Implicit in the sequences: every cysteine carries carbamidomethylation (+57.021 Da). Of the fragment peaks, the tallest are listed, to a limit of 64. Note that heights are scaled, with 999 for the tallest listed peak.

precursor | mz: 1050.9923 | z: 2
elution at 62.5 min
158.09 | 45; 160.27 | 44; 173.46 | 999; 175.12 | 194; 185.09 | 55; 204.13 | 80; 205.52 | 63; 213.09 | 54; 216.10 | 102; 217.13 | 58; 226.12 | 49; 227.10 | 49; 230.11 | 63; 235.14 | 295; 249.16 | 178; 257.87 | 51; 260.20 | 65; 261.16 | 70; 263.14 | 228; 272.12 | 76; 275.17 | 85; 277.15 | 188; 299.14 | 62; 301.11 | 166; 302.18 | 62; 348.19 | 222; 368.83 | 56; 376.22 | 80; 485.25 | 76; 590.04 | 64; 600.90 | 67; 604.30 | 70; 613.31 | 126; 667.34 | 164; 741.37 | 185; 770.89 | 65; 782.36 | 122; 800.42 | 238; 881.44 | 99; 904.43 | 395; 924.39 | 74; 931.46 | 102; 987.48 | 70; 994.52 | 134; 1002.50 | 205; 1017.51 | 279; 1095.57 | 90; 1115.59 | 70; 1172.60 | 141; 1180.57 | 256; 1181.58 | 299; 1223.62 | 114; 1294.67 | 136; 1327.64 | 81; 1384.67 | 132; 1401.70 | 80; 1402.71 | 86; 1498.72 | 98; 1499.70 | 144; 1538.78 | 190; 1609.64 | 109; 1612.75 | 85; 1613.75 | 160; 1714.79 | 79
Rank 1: ATTNTNNGFYIYQQFYR [99%]
Annotation:
- 158.09: y1-NH3
- 175.12: y1
- 485.25: y3
- 613.31: y4
- 741.37: y5
- 904.43: y6
- 1017.51: y7
- 1180.57: y8
- 1181.58: y8 13C
- 1327.64: y9
- 1384.67: y10
- 1612.75: y12
- 1613.75: y12 13C

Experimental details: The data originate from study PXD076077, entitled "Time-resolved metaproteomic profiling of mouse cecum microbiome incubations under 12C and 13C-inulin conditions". The proteins underwent trypsin digestion. Fragmentation was carried out by HCD, with Orbitrap Fusion as the instrument.